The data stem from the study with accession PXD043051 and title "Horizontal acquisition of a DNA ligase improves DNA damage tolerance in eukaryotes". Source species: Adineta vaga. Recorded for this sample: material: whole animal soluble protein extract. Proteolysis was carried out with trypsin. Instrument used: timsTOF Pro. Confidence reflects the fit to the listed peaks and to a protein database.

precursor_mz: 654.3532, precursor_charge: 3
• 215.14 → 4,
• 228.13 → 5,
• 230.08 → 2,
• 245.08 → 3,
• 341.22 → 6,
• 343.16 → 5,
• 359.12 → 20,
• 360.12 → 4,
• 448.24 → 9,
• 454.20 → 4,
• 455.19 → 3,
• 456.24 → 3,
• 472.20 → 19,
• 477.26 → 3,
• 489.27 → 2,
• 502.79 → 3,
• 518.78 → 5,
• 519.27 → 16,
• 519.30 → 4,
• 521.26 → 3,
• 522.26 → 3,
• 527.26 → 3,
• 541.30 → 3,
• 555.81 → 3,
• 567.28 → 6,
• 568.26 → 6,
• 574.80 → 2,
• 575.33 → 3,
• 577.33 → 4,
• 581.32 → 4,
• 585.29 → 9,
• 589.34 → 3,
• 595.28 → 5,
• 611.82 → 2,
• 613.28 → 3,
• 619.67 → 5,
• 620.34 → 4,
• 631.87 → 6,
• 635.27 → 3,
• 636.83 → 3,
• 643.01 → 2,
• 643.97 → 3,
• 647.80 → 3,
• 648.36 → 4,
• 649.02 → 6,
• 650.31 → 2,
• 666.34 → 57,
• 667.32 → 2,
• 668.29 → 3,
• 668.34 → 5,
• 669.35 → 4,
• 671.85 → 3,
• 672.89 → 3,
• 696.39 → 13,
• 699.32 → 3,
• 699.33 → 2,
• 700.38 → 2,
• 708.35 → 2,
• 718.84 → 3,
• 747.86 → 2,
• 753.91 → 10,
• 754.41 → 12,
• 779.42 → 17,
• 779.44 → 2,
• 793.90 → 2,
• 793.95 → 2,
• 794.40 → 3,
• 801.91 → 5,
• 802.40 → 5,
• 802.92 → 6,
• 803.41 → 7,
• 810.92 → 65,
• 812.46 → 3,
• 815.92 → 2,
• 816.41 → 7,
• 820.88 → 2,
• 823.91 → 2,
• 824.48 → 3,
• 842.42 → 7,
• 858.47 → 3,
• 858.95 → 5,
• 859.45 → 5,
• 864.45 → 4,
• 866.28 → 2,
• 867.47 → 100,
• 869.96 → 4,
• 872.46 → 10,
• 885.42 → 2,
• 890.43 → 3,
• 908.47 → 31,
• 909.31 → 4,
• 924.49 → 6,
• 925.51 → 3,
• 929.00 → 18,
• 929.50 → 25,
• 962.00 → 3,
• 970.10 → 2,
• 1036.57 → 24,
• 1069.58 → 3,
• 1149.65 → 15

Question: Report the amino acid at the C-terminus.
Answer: It is arginine (R).

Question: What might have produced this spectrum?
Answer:
#1 NLINDEILKELFALC[Carbamidomethyl]R | confident

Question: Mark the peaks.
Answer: 448.24 is y3 +LC[Carbamidomethyl]R, 519.27 is y4 +A, 666.34 is y5 +F, 779.42 is y6 +L, 908.47 is y7 +E, 1036.57 is y8 +K, 518.78 is y8^2, 1149.65 is y9 +L, 575.33 is y9^2, 631.87 is y10^2 +I, 696.39 is y11^2 +E, 753.91 is y12^2 +D, 810.92 is y13^2 +N, 867.47 is y14^2 +I, 228.13 is b2 +NL, 341.22 is b3 +I, 699.33 is b6 +NDE, 925.51 is b8 +IL, 648.36 is b11^2 +KEL, 801.91 is y13-H2O^2, 802.40 is y13-NH3^2, 858.47 is y14-H2O^2, 858.95 is y14-NH3^2, 794.40 is b7-H2O, 230.08 is internal-ND, 245.08 is internal-DE, 359.12 is internal-NDE, 456.24 is internal-LIND, 472.20 is internal-INDE, 754.41 is y12^2+i, 859.45 is y14-NH3^2+i

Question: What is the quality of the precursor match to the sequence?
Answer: Referenced to the computed m/z of 654.3557, the error is -3.8 ppm.

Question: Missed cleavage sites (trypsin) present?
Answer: 1 left uncut: after K9.

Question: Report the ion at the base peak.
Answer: m/z 867.47 is identified as y14^2, representing the last 14 residues (INDEILKELFALCR), charge 2+.

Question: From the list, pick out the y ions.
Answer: y3, y4, y5, y6, y7, y8, y9, y10, y11, y12, y13 and y14.